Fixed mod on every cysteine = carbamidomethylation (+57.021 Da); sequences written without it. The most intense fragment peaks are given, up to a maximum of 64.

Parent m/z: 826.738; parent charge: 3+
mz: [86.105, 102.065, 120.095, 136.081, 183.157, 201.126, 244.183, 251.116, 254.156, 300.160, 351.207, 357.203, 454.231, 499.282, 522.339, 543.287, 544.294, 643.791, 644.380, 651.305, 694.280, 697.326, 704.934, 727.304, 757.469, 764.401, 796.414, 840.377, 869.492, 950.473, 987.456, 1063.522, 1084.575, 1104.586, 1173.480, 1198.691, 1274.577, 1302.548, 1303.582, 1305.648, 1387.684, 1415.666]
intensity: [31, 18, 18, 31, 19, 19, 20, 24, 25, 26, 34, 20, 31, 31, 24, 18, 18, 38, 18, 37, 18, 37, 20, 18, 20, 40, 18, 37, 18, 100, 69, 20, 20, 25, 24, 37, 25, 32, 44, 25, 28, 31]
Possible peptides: {"RDLNPEDFWEIIGELGDGAFGK": "90%"}
Theoretical neutral mass: 2477.1863 Da
Share of listed intensity explained: 35%
Bond coverage: 8 of 21
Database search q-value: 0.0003
Taxon: Homo sapiens
Peak annotations:
* 351.207 = y3 +FGK
* 651.305 = y7
* 764.401 = y8 +L
* 950.473 = y10 +GE
* 1063.522 = y11 +I
* 1305.648 = y13 +EI
* 840.377 = b7
* 987.456 = b8 +F
* 1415.666 = b11 +WEI
* 454.231 = int. LNPE

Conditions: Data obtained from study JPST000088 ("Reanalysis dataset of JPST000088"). The biological material was derived from Homo sapiens. The proteins had been digested by trypsin. Note that the instrument was TripleTOF 5600.